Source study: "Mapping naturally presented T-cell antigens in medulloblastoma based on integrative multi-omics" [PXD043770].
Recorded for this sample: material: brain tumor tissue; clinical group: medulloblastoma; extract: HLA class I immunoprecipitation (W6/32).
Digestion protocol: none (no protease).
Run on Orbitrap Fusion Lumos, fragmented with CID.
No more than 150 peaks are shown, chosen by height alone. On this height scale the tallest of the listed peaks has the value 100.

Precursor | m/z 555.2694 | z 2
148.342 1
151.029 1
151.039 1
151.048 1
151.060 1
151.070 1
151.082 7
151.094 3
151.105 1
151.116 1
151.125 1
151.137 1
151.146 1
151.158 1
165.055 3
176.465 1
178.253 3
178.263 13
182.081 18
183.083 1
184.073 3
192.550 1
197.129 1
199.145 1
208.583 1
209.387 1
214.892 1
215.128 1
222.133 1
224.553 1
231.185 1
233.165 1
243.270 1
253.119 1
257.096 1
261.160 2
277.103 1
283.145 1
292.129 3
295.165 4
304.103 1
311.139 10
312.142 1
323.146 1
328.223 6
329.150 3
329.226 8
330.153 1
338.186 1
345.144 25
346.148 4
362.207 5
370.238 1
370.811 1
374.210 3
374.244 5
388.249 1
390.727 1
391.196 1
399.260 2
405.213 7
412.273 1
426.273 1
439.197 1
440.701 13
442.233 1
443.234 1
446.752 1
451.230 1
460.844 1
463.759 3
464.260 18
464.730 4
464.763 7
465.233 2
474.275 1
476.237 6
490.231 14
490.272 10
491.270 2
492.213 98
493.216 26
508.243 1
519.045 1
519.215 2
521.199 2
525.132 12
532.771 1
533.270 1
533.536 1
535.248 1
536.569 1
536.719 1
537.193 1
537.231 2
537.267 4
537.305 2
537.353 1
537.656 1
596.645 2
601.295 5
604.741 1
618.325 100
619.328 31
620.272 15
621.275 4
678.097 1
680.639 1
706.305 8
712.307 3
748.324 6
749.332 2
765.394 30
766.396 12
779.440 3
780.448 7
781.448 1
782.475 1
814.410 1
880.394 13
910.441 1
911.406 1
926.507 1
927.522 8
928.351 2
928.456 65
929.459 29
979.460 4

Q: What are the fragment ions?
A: y1 (182.081), y2 (345.144), y3 (492.213), y5 (620.272), y6 (748.324), b2 (199.145), b3 (362.207), b4 (490.272), b6 (618.325), b7 (765.394), b8 (928.456), b6-NH3 (601.295), b8-H2O (910.441), internal-FY-CO (283.145), internal-YQ (292.129), internal-FY (311.139), internal-VYQ (391.196), internal-GAFY (439.197), y1 isotope (183.083), internal-FY isotope (312.142), y2 isotope (346.148), y3 isotope (493.216), b6 isotope (619.328), y5 isotope (621.275), y6 isotope (749.332), b7 isotope (766.396), b8 isotope (929.459)

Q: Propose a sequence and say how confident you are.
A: VVYQGAFYY
Reliability: 99%

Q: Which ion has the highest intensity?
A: The annotation at m/z 618.325 is b6, which stands for the first 6 residues (VVYQGA), charge 1+.

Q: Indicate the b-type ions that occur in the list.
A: b2, b3, b4, b6, b7 and b8.